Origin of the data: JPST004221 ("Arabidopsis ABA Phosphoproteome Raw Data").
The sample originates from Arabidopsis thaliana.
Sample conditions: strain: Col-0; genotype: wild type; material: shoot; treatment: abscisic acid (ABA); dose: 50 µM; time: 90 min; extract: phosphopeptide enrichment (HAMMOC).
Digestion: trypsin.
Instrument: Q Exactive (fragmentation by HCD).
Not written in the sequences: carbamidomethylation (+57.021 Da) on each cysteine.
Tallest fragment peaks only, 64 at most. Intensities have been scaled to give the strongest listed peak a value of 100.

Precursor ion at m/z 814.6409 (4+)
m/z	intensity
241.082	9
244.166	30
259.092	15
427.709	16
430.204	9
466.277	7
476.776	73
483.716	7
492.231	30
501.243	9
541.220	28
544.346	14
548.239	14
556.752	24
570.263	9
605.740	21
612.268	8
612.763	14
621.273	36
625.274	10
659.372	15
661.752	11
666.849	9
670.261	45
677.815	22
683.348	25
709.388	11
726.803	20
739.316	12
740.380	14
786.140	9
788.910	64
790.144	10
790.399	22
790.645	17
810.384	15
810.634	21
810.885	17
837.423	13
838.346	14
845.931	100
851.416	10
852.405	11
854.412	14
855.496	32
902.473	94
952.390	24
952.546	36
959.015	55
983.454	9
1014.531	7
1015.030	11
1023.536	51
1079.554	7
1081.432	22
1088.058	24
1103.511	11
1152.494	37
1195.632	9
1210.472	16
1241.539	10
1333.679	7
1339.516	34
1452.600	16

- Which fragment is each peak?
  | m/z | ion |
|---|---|
| 244.166 | y2 +PK |
| 544.346 | y5 +TAK |
| 659.372 | y6 +D |
| 855.496 | y8 +PV |
| 952.546 | y9 +P |
| 476.776 | y9^2+ |
| 1195.632 | y11 +DQ |
| 666.849 | y12^2+ +H |
| 740.380 | y13^2+ +F |
| 788.910 | y14^2+ +P |
| 845.931 | y15^2+ +N |
| 902.473 | y16^2+ +I |
| 959.015 | y17^2+ +L |
| 1023.536 | y18^2+ +E |
| 1088.058 | y19^2+ +E |
| 430.204 | b4 |
| 501.243 | b5 +A |
| 838.346 | b8 +S(ph)LG |
| 952.390 | b9 +N |
| 1081.432 | b10 +E |
| 541.220 | b10^2+ |
| 1210.472 | b11 +E |
| 605.740 | b11^2+ |
| 1339.516 | b12 +E |
| 670.261 | b12^2+ |
| 1452.600 | b13 +L |
| 726.803 | b13^2+ |
| 1152.494 | b20^2+ |
| 837.423 | y15-NH3^2+ |
| 1014.531 | y18-H2O^2+ |
| 1015.030 | y18-NH3^2+ |
| 1079.554 | y19-NH3^2+ |
| 570.263 | b6-H3PO4 |
| 683.348 | b7-H3PO4 |
| 854.412 | b9-H3PO4 |
| 427.709 | b9-H3PO4^2+ |
| 983.454 | b10-H3PO4 |
| 492.231 | b10-H3PO4^2+ |
| 556.752 | b11-H3PO4^2+ |
| 1241.539 | b12-H3PO4 |
| 621.273 | b12-H3PO4^2+ |
| 661.752 | b12-NH3^2+ |
| 677.815 | b13-H3PO4^2+ |
| 1103.511 | b20-H3PO4^2+ |
| 790.144 | p-H3PO4^4+ |
| 810.384 | p-NH3^4+ |
| 241.082 | int. EE-H2O |
| 259.092 | int. EE |
| 625.274 | int. PFHDQ |
| 790.399 | p-H3PO4^4+ 13C |
| 790.645 | p-H3PO4^4+ 13C2 |
| 810.634 | p-NH3^4+ 13C |
| 810.885 | p-NH3^4+ 13C2 |

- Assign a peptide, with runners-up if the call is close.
  DASRAS(ph)LGNEEELINPFHDQPPVDTAKPK
Conf.: 98%

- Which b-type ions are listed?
  b4, b5, b8, b9, b10, b11, b12, b13 and b20.

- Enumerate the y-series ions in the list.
  y2, y5, y6, y8, y9, y11, y12, y13, y14, y15, y16, y17, y18 and y19.